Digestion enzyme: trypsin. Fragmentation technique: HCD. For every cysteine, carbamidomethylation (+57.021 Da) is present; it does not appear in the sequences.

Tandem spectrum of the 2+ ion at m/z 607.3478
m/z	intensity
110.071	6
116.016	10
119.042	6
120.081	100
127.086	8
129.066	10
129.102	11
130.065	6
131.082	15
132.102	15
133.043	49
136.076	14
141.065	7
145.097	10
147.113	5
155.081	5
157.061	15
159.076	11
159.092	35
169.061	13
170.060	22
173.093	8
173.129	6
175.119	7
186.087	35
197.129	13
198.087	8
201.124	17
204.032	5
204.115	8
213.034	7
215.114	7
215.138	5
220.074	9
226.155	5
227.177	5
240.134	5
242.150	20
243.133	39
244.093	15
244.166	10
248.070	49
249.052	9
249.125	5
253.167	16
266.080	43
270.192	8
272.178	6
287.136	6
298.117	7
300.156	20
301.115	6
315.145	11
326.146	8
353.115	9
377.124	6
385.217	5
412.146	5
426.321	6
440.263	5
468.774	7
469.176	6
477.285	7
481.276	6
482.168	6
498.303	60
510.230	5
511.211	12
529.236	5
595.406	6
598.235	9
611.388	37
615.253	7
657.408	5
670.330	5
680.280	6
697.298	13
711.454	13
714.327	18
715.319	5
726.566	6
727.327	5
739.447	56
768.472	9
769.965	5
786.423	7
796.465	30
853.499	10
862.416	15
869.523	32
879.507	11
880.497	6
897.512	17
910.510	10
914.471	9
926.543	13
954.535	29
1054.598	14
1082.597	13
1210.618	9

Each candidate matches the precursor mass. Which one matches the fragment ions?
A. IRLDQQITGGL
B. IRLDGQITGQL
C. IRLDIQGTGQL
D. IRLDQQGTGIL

IRLDIQGTGQL, listed as C.

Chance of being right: 0.99
Ions assigned: 132.102 is y_1, 242.150 is y_2-H2O, 243.133 is y_2-NH3, 253.167 is b_2-NH3, 270.192 is b_2, 287.136 is internal QGT, 300.156 is y_3-NH3, 385.217 is internal RLD, 481.276 is b_4-NH3, 498.303 is b_4, 611.388 is b_5, 711.454 is a_6, 739.447 is b_6, 768.472 is a_7, 796.465 is b_7, 869.523 is a_8, 879.507 is b_8-H2O, 880.497 is b_8-NH3, 897.512 is b_8, 926.543 is a_9, 954.535 is b_9, 1054.598 is a_10, 1082.597 is b_10